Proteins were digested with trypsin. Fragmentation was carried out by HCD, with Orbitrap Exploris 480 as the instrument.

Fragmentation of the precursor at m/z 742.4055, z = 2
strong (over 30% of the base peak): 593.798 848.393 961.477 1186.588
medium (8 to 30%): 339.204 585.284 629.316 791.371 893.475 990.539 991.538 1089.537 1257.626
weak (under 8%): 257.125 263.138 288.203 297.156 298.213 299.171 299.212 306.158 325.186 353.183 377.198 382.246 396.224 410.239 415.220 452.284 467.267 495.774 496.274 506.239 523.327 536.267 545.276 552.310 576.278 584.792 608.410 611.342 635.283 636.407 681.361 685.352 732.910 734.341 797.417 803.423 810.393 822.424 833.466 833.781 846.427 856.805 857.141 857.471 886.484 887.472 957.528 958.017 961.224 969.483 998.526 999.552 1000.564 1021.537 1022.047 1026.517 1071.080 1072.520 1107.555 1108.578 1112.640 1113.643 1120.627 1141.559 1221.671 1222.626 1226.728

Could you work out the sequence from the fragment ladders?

The uncharged mass of the precursor at m/z 742.4055 (2+) is 1482.796 Da.

y ions: C-terminus first, starting mass water plus a proton (19.018):
y2 306.158: +287.140 = maybe M + R, or T + W; order not shown
y3 377.198: +71.040 = A
y4 506.239: +129.041 = E
y5 635.283: +129.044 = E
y? 791.371: +156.088 = maybe R, or G + V; order not shown
y? 848.393: +57.022 = G
y? 961.477: +113.084 = L/I
y? 1089.537: +128.060 = Q
y? 1186.588: +97.051 = P
y? 1257.626: +71.038 = A
The whole peptide (MH+) lies 226.18 above the last y ion, matching perhaps L/I + L/I

Start at 1.007 (a proton) and follow the b series from the N-terminus:
b? 298.213: +297.206 = an open gap
b? 523.327: +225.114 = maybe P + Q; order not shown
b? 636.407: +113.080 = L/I

Together the steps give (226.18 Da)APQLG(156.088 Da)EEA(287.140 Da), with each open stretch written as its mass. Each L may be isoleucine.

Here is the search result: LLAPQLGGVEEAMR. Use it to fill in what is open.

LL weighs 226.168, for the gap of 226.18.
GV weighs 156.090, for the gap of 156.088.
MR weighs 287.142, for the gap of 287.140.
Its calculated mass is 1482.786 Da, and the precursor gives 1482.796.

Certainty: probable, 90%
Peak identities:
mz,ion
297.16,int(APQ)
298.21,b3
299.17,int(QLG)
306.16,y2
339.20,int(PQL)
377.20,y3
396.22,int(PQLG)
410.24,int(LAPQ)
506.24,y4
523.33,b5
536.27,y10-H2O^2
545.28,y10^2
552.31,int(PQLGGV)
584.79,y11-H2O^2
585.28,y11-NH3^2
593.80,y11^2
608.41,a6
629.32,y12^2
635.28,y5
636.41,b6
791.37,y7
848.39,y8
961.48,y9
1089.54,y10
1186.59,y11
1257.63,y12